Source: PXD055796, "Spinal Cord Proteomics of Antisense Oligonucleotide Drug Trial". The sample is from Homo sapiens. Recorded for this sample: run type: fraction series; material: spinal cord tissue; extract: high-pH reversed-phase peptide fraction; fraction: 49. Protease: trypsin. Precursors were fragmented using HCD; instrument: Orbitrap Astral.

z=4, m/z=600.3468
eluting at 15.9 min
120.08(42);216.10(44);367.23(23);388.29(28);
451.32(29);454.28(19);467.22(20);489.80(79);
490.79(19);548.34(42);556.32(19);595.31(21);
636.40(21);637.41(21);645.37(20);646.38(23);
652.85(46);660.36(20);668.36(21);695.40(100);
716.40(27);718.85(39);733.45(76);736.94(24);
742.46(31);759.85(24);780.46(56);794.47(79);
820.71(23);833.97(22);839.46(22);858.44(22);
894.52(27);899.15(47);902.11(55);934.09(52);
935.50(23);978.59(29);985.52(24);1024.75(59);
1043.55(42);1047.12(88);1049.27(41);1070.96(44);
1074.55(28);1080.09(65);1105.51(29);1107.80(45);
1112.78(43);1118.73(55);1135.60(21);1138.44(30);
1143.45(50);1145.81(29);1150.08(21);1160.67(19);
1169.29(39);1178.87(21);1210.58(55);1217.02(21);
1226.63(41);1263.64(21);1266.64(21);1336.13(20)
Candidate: [+304.2071]-TAAFVLAMLSQVEPANK[+304.2071] - 99%
Chemical formula: C96[13C]14H182N22[15N]4O30S; Share of listed intensity explained: 20%; Bonds covered: 8 of 16; Source protein: ATP-dependent RNA helicase DDX19B (DDX19B, Q9UMR2); Protein positions: 145-161; Organism: Homo sapiens; Order not shown by the fragments: T1-A3, L6-A7, L9-E13, A15-N16
Assigned peaks:
120.08  imm F
367.23  y4²⁺
451.32  y1
548.34  b3
636.40  y3
645.37  y9²⁺
695.40  b4
733.45  y4
794.47  b5
978.59  b7